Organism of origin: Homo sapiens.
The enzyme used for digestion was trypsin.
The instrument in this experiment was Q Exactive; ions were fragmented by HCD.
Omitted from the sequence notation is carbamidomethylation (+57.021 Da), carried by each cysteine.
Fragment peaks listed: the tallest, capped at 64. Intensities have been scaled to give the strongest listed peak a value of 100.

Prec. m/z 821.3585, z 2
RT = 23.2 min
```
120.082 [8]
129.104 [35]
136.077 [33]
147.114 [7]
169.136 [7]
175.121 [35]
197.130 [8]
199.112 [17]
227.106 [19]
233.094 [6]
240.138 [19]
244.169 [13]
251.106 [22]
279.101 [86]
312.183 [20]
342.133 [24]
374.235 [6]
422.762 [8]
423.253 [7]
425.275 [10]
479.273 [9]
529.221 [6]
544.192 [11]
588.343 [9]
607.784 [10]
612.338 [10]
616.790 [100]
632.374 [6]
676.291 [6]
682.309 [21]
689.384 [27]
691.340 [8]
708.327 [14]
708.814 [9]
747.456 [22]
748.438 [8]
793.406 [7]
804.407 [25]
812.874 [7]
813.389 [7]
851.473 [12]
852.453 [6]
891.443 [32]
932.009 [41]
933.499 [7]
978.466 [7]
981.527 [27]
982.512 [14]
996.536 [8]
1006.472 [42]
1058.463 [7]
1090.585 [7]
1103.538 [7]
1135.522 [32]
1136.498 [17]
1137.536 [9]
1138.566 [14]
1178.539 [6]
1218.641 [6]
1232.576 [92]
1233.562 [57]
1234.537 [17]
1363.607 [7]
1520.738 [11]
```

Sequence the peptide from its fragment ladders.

Given a precursor m/z of 821.3585 and a charge of 2+, the neutral mass equals 1640.702 Da.

y-ion series, C-terminus onward, starting at 19.018 (water plus a proton):
y1 175.121: +156.103 = R
y2 312.183: +137.062 = H
y? 689.384: +377.201 = an unassigned stretch
y? 804.407: +115.023 = D
y? 891.443: +87.036 = S
y? 1006.472: +115.029 = D
y? 1135.522: +129.050 = E
y? 1232.576: +97.054 = P
y? 1363.607: +131.031 = M
MH+ exceeds the last y ion by 278.10, corresponding to tentatively D + Y, or F + M, order unknown

From these steps alone: <gap 278.10>MPEDSD<gap 377.201>HR.

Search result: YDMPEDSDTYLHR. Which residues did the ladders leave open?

278.10 Da is YD, whose residues add up to 278.090.
377.201 Da is TYL, whose residues add up to 377.195.
Whole peptide: calculated 1640.678 Da, measured 1640.702.

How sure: 99%
Fragment assignments:
616.79: y10++
1232.58: y10+
279.10: b2+
1006.47: y8+
175.12: y1+
136.08: Imm-Y
1135.52: y9+
891.44: y7+
689.38: y5+
804.41: y6+
342.13: int. PED
251.11: a2+
682.31: y11++
312.18: y2+
227.11: int. PE
199.11: int. PE-CO
544.19: int. PEDSD
607.78: y10-H2O++
1363.61: y11+